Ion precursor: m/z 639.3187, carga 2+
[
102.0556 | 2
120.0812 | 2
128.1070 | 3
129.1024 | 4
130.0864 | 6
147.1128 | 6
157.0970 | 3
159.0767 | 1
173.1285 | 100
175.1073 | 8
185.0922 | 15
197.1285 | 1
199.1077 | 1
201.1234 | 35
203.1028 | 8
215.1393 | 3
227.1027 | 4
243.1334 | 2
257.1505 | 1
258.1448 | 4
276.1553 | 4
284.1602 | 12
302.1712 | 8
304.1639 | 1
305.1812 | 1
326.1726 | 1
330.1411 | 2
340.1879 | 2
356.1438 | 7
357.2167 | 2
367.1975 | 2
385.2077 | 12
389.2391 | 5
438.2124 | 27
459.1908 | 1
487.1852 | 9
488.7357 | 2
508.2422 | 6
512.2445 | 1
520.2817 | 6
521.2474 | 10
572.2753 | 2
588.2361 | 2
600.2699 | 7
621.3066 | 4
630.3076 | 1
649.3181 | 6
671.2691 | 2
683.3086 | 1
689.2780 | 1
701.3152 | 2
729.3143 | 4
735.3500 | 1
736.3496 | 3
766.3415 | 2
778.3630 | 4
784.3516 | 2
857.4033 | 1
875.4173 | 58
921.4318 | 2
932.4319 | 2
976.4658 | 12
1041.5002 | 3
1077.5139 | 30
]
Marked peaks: y1 = 147.11 | y2 = 276.16 | y3 = 389.24 | y4 = 520.28 | y5 = 649.32 | y6 = 778.36 | y7 = 875.42 | y7^2+ = 438.21 | y8 = 976.47 | y8^2+ = 488.74 | y9 = 1077.51 | b2 = 201.12 | b3 = 302.17 | y1-18 = 129.10 | y1-17 = 130.09 | y2-18 = 258.14 | y7-18 = 857.40 | b3-18 = 284.16 | b4-18 = 385.21 | a2 = 173.13 | prec-18^2+ = 630.31 | internal TT-28 = 175.11 | internal TT-18 = 185.09 | internal IT-18 = 197.13 | internal TP = 199.11 | internal TT = 203.10 | internal IT = 215.14 | internal PE = 227.10 | internal IE = 243.13 | internal PEE = 356.14 | internal PEEM = 487.19 | internal PEEMI = 600.27 | internal PEEMIE = 729.31 | imm. E = 102.06
Best match: SITTPEEMIEK
P(correct): 0.99
Modifications: none | Elemental formula: C54H92N12O21S | Explained intensity: 86% | From protein: Coxsackievirus and adenovirus receptor (CXADR, P78310) | Location: 21-31 | Neutral mass: 1276.623 Da | Order not fixed by the main ion series: S1-I2

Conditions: The biological source of the sample is Homo sapiens. Recorded for this sample: run type: fraction series; strain: Hep3B; material: cells; health: hepatocellular carcinoma; method: Q Exactive, data-dependent LC-MS/MS; fraction: fraction 20. Precursor fragmentation: HCD.